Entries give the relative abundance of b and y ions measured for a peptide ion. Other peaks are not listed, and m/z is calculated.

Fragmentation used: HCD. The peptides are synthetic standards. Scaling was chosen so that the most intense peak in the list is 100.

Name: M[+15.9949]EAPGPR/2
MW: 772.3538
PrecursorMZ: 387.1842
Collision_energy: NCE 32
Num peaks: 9
175.119 42 y1
213.627 15 y4 2+
272.172 4 y2
277.085 17 b2
329.193 10 y3
348.122 10 b3
426.246 100 y4
497.283 33 y5
626.326 10 y6

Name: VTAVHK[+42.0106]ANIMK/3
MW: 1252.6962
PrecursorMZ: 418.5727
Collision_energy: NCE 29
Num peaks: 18
147.113 31 y1
201.123 17 b2
272.160 4 b3
278.153 28 y2
375.219 1 b7 2+
391.237 4 y3
442.245 100 y7 2+
491.779 37 y8 2+
505.280 8 y4
527.297 40 y9 2+
554.303 1 b10 2+
576.317 25 y5
577.821 87 y10 2+
746.423 41 y6
749.430 1 b7
863.473 3 b8
883.482 35 y7
982.550 7 y8

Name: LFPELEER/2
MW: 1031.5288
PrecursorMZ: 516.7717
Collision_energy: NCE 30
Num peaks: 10
175.119 2 y1
261.160 8 b2
304.162 5 y2
386.695 100 y6 2+
433.204 3 y3
460.230 3 y7 2+
546.288 17 y4
675.331 12 y5
772.384 68 y6
919.452 1 y7

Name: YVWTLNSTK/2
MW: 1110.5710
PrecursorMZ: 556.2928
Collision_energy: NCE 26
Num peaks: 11
147.113 3 y1
263.139 26 b2
335.193 2 y3
425.227 10 y7 2+
449.235 6 y4
474.761 2 y8 2+
550.266 1 b4
562.320 7 y5
663.367 18 y6
849.446 100 y7
948.515 7 y8

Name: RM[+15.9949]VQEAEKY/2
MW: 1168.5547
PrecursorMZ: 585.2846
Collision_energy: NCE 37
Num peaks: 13
182.081 20 y1
266.139 12 b4 2+
304.144 5 b2
310.176 70 y2
330.660 15 b5 2+
403.212 20 b3
439.219 5 y3
510.256 8 y4
531.271 30 b4
660.313 80 b5
731.350 60 b6
860.393 100 b7
988.488 5 b8

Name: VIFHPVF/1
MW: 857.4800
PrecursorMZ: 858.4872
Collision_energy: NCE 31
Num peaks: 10
213.160 25 b2
265.155 6 y2
360.228 11 b3
362.207 48 y3
497.287 100 b4
499.266 28 y4
594.340 15 b5
646.335 9 y5
693.408 16 b6
759.419 4 y6

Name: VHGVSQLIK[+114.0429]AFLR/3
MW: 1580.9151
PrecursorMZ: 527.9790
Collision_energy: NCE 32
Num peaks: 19
175.119 22 y1
237.135 45 b2
288.203 12 y2
294.156 13 b3
304.661 4 b6 2+
361.203 4 b7 2+
374.727 10 y5 2+
393.224 9 b4
431.269 8 y6 2+
435.271 35 y3
480.257 7 b5
506.309 94 y4
595.356 5 y9 2+
608.315 55 b6
721.399 52 b7
748.446 100 y5
834.483 16 b8
861.531 33 y6
974.615 9 y7

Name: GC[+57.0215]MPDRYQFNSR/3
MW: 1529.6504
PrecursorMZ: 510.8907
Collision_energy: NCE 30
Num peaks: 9
175.119 2 y1
218.059 25 b2
485.746 9 y7 2+
523.262 3 y4
543.260 3 y8 2+
591.786 100 y9 2+
651.321 1 y5
657.306 57 y10 2+
814.384 2 y6

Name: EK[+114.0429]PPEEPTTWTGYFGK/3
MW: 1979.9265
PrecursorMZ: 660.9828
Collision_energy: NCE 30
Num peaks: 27
147.113 12 y1
204.134 42 y2
351.203 49 y3
372.188 62 b2
412.693 4 b6 2+
429.711 3 y7 2+
469.241 3 b3
480.235 7 y8 2+
514.266 14 y4
530.759 3 y9 2+
566.293 3 b4
571.287 63 y5
579.285 58 y10 2+
655.307 7 b10 2+
672.335 100 y6
695.336 24 b5
734.341 14 b12 2+
756.854 8 y13 2+
805.380 65 y14 2+
824.378 82 b6
858.414 76 y7
959.462 67 y8
1022.479 5 b8
1060.510 33 y9
1123.527 9 b9
1157.563 27 y10
1286.605 3 y11

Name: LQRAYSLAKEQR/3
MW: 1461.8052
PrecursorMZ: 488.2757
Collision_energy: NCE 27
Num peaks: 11
280.661 50 y4 2+
303.178 75 y2
316.180 50 y5 2+
432.220 100 y3
560.315 100 y4
580.825 50 b10 2+
631.352 100 y5
632.352 50 b5
719.383 75 b6
832.468 50 b7
903.505 50 b8

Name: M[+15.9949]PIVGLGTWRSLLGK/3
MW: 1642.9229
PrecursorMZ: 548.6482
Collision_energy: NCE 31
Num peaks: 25
147.113 13 y1
204.134 29 y2
245.095 15 b2
317.218 9 y3
358.180 22 b3
430.261 1 y7 2+
457.248 5 b4
480.785 2 y8 2+
509.296 17 y9 2+
517.334 2 y5
565.838 16 y10 2+
594.348 100 y11 2+
607.821 1 b11 2+
627.353 1 b6
643.883 73 y12 2+
664.363 2 b12 2+
673.436 2 y6
700.425 29 y13 2+
748.951 32 y14 2+
859.515 5 y7
960.562 4 y8
1017.584 12 y9
1130.668 2 y10
1187.690 9 y11
1286.758 2 y12

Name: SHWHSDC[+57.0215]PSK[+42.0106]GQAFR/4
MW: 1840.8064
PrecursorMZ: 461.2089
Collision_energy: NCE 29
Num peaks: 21
175.119 25 y1
225.098 30 b2
274.622 2 b4 2+
318.138 2 b5 2+
322.187 31 y2
374.709 5 y6 2+
375.651 13 b6 2+
393.224 88 y3
411.178 11 b3
441.184 5 b11 3+
455.667 57 b7 2+
466.751 2 y8 2+
521.283 36 y4
547.709 45 b9 2+
578.305 100 y5
632.762 4 b10 2+
661.273 2 b11 2+
748.410 10 y6
750.295 14 b6
910.326 39 b7
1094.411 6 b9